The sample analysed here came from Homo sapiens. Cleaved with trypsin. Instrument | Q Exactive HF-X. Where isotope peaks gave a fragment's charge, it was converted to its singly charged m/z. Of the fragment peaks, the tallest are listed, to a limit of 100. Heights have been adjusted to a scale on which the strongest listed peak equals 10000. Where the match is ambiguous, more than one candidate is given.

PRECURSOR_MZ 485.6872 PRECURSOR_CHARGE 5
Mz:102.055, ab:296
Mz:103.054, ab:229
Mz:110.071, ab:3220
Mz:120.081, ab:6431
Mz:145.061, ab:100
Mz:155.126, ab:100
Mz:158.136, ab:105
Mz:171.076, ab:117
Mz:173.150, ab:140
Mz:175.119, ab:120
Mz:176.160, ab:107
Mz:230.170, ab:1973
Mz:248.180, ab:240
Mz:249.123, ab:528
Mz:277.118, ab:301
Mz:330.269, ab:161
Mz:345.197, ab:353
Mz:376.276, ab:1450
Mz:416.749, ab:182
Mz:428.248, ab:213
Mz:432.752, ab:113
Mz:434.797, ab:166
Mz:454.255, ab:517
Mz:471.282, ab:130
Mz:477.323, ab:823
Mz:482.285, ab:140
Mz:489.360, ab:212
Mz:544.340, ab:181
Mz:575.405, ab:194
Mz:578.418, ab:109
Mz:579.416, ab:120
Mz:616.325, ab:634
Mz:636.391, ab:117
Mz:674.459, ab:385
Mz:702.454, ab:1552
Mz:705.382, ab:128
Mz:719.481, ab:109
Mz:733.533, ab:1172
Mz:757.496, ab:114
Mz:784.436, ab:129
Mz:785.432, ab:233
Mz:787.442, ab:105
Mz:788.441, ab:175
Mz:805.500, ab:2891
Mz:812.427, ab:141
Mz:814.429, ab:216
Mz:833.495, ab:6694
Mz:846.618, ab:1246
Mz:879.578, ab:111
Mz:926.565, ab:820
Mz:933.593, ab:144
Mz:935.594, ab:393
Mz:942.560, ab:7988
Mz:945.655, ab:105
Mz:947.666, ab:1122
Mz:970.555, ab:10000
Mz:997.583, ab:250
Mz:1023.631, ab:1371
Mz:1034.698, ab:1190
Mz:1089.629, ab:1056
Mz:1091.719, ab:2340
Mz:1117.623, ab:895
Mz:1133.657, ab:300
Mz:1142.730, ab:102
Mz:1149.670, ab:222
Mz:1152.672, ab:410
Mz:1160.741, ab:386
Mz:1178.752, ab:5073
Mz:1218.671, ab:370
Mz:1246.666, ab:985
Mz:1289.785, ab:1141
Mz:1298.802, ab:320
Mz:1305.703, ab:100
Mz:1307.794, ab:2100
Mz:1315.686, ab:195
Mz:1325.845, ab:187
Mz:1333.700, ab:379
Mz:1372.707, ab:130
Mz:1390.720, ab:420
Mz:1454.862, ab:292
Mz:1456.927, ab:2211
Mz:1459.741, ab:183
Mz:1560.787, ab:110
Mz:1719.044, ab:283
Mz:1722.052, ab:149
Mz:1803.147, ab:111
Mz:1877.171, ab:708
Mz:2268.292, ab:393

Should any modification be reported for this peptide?
Affirmative: a TMT 6/10/11-plex tag on the N-terminus, a TMT 6/10/11-plex tag on K2, a TMT 6/10/11-plex tag on K12 and a TMT 6/10/11-plex tag on K13.

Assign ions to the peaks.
{"376.276": "y1 +K(+229.16)", "733.533": "y2 +K(+229.16)", "846.618": "y3 +L", "947.666": "y4 +T", "1034.698": "y5 +S", "1091.719": "y6 +G", "1178.752": "y7 +S", "1307.794": "y8 +E", "1454.862": "y9 +F", "345.197": "b1 +(+229.16)-D", "702.454": "b2 +K(+229.16)", "833.495": "b3 +M", "970.555": "b4 +H", "1117.623": "b5 +F", "1246.666": "b6 +E", "1333.700": "b7 +S", "1390.720": "b8 +G", "1160.741": "y7-H2O", "1289.785": "y8-H2O", "1315.686": "b7-H2O", "1372.707": "b8-H2O", "1459.741": "b9-H2O", "1560.787": "b10-H2O", "674.459": "a2", "805.500": "a3", "942.560": "a4", "1089.629": "a5", "1218.671": "a6", "1305.703": "a7", "482.285": "precursor-NH3^5", "145.061": "SG internal", "249.123": "FE-CO internal", "277.118": "FE internal", "102.055": "immonium E", "110.071": "immonium H", "120.081": "immonium F", "230.170": "whole tag"}

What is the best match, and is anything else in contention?
1. (+229.16)-DK(+229.16)MHFESGSTLK(+229.16)K(+229.16), 99%

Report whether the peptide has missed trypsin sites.
2, C-terminal to K2 and K12.